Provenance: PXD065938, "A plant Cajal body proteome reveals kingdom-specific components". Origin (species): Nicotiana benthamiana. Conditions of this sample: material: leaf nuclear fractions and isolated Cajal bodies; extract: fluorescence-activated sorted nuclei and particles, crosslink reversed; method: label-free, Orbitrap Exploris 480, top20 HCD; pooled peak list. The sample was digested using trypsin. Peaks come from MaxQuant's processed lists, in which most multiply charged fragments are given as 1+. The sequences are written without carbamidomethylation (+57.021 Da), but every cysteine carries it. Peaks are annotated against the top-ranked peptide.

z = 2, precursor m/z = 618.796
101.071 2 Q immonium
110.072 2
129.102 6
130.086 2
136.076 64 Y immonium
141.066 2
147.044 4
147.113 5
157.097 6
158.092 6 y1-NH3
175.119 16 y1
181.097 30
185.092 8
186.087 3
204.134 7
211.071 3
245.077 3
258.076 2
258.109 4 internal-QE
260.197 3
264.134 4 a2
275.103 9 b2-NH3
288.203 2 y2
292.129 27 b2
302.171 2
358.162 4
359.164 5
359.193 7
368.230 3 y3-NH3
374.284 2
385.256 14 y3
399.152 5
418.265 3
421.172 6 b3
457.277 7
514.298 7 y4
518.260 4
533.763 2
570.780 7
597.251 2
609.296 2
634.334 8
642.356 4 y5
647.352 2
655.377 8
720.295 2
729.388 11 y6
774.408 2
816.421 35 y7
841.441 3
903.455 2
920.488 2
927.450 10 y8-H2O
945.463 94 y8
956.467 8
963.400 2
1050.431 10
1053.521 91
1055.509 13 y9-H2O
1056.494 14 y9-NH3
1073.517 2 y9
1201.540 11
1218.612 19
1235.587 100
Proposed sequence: YQESSQEPIR, 99%
Elemental formula: C52H81N15O20; Matched intensity: 46%; Backbone bonds with an ion: 9 of 9; Order taken from the database: none